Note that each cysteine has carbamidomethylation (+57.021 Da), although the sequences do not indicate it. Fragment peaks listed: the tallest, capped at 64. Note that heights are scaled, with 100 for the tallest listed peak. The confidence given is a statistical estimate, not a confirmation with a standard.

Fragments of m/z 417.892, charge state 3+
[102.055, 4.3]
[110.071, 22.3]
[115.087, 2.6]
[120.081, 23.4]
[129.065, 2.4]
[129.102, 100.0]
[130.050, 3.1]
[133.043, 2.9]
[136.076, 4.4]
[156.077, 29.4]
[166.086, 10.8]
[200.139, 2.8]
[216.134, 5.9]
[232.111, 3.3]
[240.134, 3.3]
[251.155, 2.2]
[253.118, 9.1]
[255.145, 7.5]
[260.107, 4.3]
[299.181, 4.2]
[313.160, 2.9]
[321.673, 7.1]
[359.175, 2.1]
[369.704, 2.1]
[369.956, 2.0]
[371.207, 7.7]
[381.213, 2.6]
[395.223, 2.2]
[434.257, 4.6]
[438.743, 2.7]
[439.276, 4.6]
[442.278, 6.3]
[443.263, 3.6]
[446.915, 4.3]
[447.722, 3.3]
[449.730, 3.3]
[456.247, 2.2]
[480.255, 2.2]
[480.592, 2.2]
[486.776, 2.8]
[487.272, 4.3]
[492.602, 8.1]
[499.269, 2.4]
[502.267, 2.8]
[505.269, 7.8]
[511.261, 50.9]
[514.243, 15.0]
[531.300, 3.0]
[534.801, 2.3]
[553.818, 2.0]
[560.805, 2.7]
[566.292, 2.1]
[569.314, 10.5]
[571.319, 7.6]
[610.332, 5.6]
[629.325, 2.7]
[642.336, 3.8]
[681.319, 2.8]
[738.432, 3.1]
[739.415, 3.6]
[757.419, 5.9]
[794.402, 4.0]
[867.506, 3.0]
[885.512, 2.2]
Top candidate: AARPDVKCVVH, 0.99
Formula: C53H90N18O15S
Theoretical neutral mass: 1250.6554 Da
Backbone bonds with an ion: 7 of 10
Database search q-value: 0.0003
From protein: Alpha-adducin (ADD1, P35611)
Position in protein: 229-239
Termini: one end was not made by the enzyme
Order not fixed by the main ion series: A1-R3, P4-D5
Annotated peaks: b5 (511.261), y1 (156.077), Imm-H (110.071), y4 (514.243), y6++ (371.207), y2 (255.145), y5++ (321.673), b6 (610.332), internal VKCV (487.272), b3 (299.181), y5 (642.336), b8++ (449.730), b7 (738.432), Imm-C(cam) (133.043), y5-NH3++ (313.160), a2 (115.087), b9++ (499.269), internal CVV (359.175)

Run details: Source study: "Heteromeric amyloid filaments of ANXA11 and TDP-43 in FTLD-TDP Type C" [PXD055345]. The sample is from Homo sapiens. Conditions of this sample: material: prefrontal cortex, sarkosyl-insoluble filament extract; clinical group: FTLD-TDP type C; extract: sarkosyl-insoluble, chymotrypsin digest; fraction: 3. Protease used: chymotrypsin. For these measurements the instrument was Q Exactive Plus and fragmentation was done by HCD.